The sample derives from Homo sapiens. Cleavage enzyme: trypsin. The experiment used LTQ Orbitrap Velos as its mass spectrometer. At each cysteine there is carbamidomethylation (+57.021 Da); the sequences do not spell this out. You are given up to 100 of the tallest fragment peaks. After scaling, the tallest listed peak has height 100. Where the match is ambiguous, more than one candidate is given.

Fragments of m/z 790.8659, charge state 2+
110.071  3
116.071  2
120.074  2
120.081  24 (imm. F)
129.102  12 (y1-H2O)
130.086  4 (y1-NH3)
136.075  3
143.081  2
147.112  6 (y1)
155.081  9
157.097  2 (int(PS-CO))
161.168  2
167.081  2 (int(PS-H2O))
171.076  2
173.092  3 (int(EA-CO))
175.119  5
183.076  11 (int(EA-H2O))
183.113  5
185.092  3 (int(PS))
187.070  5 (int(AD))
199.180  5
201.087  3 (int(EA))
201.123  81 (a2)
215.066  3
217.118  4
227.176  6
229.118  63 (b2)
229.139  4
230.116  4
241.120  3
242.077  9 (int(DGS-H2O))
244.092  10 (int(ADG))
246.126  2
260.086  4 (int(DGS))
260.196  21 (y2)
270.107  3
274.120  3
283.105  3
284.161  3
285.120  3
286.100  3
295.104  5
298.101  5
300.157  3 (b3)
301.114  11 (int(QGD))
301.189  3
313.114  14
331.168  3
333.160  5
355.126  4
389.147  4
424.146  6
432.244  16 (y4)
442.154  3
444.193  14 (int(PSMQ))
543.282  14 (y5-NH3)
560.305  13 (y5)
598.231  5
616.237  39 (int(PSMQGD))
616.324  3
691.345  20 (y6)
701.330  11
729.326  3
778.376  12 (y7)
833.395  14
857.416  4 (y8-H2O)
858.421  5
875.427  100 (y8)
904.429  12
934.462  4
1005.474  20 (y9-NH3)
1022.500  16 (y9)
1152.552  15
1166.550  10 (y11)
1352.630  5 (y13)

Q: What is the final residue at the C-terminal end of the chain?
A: Lysine, symbol K.

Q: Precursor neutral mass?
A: Neutral mass: 1579.717 Da; formula: (m/z − 1.00728) × 2.

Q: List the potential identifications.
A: VEADGSFPSMQGDLK (confidence 99%)

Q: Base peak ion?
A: m/z 875.427 is due to y8, that is, the last 8 residues (PSMQGDLK), charge 1+.